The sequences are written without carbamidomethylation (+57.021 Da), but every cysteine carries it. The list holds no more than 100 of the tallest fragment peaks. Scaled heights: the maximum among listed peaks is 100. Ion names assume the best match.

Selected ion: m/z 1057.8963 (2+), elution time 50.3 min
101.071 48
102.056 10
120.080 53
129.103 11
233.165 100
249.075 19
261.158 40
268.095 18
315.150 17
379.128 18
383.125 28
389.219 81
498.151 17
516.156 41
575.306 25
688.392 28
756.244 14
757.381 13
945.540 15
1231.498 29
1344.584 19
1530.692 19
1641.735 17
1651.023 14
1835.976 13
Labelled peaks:
y2 +DD: 249.08
b2 +FI: 261.16
b3 +Q: 389.22
b4 +W: 575.31
b5 +L: 688.39
b7 +KE: 945.54
a2: 233.17
internal QW: 315.15
imm(Q): 101.07
imm(E): 102.06
imm(F): 120.08
Peptide: FIQWLKEAEEES[Phospho]S[Phospho]EDD (90%)
Mods: phosphorylation on S12 and phosphorylation on S13
Elemental formula: C85H125N19O40P2
Precursor error: -1.2 ppm
Explained intensity: 62%
Backbone bonds with an ion: 6 of 15
Protein's organism: Homo sapiens

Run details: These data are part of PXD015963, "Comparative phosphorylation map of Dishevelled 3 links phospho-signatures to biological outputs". Sample species: Homo sapiens. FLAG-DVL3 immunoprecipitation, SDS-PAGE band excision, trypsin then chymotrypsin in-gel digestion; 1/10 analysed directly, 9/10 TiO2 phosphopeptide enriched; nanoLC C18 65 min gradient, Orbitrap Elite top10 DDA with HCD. Conditions of this sample: strain: HEK293T; material: cells, anti-FLAG immunoprecipitate (DVL3 gel band); genotype: FLAG-DVL3 overexpression; treatment: Aurora A co-expression; extract: TiO2 phosphopeptide enrichment. Protease: trypsin. Mass spectrometer LTQ Orbitrap Elite, fragmentation HCD.